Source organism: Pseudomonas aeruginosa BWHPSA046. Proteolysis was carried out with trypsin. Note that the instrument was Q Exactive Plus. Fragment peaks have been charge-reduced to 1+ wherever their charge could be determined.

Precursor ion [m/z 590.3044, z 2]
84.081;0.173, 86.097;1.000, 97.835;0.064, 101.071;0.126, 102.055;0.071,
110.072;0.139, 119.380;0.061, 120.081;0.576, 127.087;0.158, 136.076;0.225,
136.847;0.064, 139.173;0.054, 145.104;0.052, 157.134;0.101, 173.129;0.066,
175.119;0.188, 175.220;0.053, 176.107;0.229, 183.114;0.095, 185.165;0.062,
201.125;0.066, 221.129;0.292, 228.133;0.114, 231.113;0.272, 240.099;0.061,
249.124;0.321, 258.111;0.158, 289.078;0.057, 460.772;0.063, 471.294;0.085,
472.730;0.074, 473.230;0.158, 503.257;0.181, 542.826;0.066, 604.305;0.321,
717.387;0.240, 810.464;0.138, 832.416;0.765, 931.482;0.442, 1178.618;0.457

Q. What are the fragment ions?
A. 175.119 [y1+], 503.257 [y4+], 604.305 [y5+], 717.387 [y6+], 832.416 [y7+], 931.482 [y8+], 249.124 [b2+], 231.113 [b2-H2O+], 221.129 [a2+], 173.129 [TV-CO internal], 183.114 [TV-H2O internal], 201.125 [TV internal], 240.099 [EQ-H2O internal], 258.111 [EQ internal], 86.097 [immonium L/I], 101.071 [immonium Q], 102.055 [immonium E], 120.081 [immonium F]

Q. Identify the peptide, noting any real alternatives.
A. FTVDLTEQAR, 99%